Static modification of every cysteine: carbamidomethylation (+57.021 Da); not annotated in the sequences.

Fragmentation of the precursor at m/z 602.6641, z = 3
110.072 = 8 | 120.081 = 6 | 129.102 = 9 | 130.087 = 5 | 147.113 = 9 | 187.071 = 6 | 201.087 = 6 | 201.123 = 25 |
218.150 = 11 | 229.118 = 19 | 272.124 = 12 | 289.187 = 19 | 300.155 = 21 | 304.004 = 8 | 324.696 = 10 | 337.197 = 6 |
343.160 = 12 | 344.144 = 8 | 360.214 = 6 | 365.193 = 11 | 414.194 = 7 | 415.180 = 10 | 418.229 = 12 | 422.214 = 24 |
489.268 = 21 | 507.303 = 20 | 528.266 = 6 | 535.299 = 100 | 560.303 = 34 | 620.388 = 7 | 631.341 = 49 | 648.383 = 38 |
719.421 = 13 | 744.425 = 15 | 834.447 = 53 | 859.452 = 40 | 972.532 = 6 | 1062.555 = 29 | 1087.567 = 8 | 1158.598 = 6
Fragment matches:
b6	535.299
b9	834.447
y7	631.341
y9	859.452
b7	648.383
y6	560.303
b11	1062.555
y2-NH3	201.123
b5	422.214
internal IAD	300.155
y5	489.268
a6	507.303
internal DI	229.118
y3	289.187
y8	744.425
b8	719.421
y4	418.229
internal AAE	272.124
internal AAAE	343.160
b4	365.193
y2	218.150
b7²⁺	324.696
internal ADID	415.180
y1	147.113
y1-H2O	129.102
internal DID	344.144
y11	1087.567
immonium H	110.072
a7	620.388
internal AD	187.071
b8²⁺	360.214
internal AE	201.087
a4	337.197
y10	972.532
y12	1158.598
y1-NH3	130.087
Suggested sequence: HGGIGIIADIDLAAAEAAK [0.99]
Elemental formula: C79H132N22O26
Monoisotopic mass: 1804.9683 Da
Mass error: +1.2 ppm
Matched intensity: 96%
Cleavages seen: 15 of 18
Protein: Flagellin modification protein A (HCBAA847_1173, A0AAI8MMS7)
Species: Helicobacter cinaedi
Order taken from the database: H1-I4

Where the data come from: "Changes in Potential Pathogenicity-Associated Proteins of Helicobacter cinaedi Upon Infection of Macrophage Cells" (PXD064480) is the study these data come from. The sample material stems from Helicobacter cinaedi CCUG 18818 = ATCC BAA-847. Experimental condition: strain: ATCC BAA-847. Proteins were subjected to digestion with trypsin. The mass spectrometer was Q Exactive HF.